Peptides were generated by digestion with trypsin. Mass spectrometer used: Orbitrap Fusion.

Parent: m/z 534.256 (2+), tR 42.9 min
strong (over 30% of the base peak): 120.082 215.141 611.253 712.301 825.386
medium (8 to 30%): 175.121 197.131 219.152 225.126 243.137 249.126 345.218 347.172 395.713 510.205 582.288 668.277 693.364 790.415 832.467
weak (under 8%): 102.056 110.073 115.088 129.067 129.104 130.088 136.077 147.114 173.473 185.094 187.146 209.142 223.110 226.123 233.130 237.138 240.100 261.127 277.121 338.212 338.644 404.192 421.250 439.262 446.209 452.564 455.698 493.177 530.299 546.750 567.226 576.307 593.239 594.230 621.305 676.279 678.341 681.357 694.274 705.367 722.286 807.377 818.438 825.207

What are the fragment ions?
- y6, 712.301
- a2, 215.141
- y7, 825.386
- y5, 611.253
- b2, 243.137
- y4, 510.205
- y1, 175.121
- b2-H2O, 225.126
- y3, 347.172
- y7-H2O, 807.377
- a1, 102.056
- b4-H2O, 439.262
- y4-NH3, 493.177
- b3-H2O, 338.212
- y5-H2O, 593.239
- y7-H2O²⁺, 404.192
- y5-NH3, 594.230

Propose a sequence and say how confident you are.
ELLTTM(diox)GDR (highly likely, 90%)

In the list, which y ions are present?
y1, y3, y4, y5, y6 and y7.

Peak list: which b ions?
b2.

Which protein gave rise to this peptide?
Myosin regulatory light polypeptide 9 (MYL9, P29269), residues 125 to 133 (other genes whose proteins hold it: 14).